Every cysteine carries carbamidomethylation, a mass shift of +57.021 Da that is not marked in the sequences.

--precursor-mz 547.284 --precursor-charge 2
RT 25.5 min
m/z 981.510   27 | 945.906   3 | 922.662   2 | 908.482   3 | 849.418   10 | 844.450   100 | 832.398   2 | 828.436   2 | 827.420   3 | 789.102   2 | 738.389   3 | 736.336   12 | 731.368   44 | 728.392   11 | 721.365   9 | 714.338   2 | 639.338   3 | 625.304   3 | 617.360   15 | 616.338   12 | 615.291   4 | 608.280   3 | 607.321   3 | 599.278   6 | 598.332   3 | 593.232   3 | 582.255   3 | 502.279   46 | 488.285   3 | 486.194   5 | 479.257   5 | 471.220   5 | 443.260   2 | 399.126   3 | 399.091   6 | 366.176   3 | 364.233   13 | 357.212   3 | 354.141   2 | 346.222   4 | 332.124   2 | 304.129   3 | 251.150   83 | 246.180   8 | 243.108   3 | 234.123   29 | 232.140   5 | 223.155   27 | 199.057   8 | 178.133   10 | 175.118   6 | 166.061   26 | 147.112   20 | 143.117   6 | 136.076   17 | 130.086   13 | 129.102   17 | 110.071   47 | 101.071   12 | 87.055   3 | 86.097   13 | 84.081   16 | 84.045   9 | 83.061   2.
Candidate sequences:
  QGYQGVQSVK	0.90
Elemental formula: C47H76N14O16; Theoretical neutral mass: 1092.5564 Da; Share of listed intensity explained: 19%; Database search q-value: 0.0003; Observed mass: 1092.553 Da
Ion assignments:
147.112 y1
246.180 y2
617.360 y6
908.482 y8
129.102 y1-H2O
130.086 y1-NH3
443.260 y4-H2O
728.392 y7-NH3
332.124 b3-NH3
615.291 b6-H2O
101.071 a1
84.045 imm. Q-NH3
84.081 imm. K-NH3
136.076 imm. Y

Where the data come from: The sample derives from Schistosoma mansoni. Recorded for this sample: material: esophageal fragment of adult worm; time: adult, 45 days after mouse infection. Enzyme used for proteolysis: trypsin. The peptides were measured on Q Exactive HF.